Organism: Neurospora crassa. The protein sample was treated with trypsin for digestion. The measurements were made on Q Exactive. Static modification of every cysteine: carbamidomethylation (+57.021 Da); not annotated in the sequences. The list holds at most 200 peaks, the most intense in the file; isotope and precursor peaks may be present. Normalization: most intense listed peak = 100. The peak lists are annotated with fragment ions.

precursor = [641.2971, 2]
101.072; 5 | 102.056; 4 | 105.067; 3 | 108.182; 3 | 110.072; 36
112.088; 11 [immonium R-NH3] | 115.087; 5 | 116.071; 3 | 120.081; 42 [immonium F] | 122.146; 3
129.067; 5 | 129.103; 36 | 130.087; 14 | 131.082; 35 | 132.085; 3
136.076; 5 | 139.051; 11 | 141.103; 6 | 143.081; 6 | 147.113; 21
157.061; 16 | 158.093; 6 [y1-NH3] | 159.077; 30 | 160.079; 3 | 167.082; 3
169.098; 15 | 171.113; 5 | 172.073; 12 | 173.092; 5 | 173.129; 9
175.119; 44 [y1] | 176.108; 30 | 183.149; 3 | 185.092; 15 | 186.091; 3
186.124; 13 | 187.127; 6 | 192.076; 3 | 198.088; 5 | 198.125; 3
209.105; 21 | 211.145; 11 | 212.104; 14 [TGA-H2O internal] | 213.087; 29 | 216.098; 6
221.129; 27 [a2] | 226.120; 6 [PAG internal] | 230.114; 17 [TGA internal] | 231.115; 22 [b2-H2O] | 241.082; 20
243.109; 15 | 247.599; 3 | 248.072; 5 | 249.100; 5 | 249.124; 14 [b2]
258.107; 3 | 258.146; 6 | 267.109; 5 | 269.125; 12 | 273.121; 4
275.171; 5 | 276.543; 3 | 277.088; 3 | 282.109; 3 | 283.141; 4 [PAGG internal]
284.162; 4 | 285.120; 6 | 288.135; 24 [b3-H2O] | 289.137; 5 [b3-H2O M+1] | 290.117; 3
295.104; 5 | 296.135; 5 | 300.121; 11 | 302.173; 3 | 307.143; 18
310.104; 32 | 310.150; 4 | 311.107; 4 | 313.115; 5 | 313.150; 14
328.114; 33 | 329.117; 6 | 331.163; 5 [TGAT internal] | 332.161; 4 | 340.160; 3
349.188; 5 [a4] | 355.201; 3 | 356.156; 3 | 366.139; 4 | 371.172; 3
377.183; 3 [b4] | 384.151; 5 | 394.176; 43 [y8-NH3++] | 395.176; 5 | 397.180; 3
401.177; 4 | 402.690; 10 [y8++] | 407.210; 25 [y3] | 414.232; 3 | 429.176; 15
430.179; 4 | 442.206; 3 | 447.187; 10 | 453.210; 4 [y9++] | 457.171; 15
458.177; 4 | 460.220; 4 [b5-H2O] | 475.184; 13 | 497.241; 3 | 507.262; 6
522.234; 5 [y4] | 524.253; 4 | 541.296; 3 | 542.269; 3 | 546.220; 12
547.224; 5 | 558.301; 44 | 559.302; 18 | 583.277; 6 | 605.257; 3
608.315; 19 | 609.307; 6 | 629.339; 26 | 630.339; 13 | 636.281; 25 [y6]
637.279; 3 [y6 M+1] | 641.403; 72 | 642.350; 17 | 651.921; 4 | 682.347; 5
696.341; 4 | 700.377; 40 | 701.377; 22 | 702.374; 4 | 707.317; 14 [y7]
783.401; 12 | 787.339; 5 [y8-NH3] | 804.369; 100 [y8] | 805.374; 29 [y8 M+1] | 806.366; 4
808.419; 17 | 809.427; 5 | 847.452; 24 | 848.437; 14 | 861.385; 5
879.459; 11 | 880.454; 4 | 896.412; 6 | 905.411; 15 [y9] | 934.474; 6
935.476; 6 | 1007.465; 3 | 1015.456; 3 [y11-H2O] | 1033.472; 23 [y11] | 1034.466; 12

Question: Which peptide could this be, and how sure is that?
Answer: FTGATPAGGDTMR
Match confidence: firm
Next best: none